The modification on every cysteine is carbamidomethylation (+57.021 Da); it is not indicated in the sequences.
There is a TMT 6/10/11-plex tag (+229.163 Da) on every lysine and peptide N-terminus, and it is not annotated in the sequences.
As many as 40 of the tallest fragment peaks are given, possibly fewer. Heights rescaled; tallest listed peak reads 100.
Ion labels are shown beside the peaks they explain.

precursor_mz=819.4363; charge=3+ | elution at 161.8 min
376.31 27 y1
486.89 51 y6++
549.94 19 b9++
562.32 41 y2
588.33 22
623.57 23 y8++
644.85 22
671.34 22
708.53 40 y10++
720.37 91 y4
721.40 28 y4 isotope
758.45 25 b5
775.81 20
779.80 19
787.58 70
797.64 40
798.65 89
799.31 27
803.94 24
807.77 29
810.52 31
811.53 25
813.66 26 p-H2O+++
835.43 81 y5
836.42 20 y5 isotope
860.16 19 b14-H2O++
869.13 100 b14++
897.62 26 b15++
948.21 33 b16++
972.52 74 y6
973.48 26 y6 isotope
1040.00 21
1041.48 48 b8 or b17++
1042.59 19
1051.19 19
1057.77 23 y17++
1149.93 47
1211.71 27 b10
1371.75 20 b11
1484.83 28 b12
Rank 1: LTINSGPEGLCIHDGTWK
P(correct): 99%
Mods: only the fixed ones
Calculated mass: 2455.2935 Da
Mass error: -2.6 ppm
Explained intensity: 62%
Cleavages seen: 12 of 17
From protein: Saccharopine dehydrogenase-like oxidoreductase (Sccpdh, Q6AY30)
Protein positions: 181-198
Peptide ends: one end was not made by the enzyme
Stretches of unproven order: T2-S5, G6-E8

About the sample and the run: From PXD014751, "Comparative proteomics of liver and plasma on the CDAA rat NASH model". The sample was taken from Rattus norvegicus. Experimental condition: strain: Han Wistar (RjHan:WI); time: 12 weeks on diet; diet: CDAA and CSAA animals mixed in one TMT plex. Digestion was done with trypsin. Acquired on Orbitrap Fusion Lumos with CID. Low-resolution MS/MS; allow 0.5 m/z on fragment masses.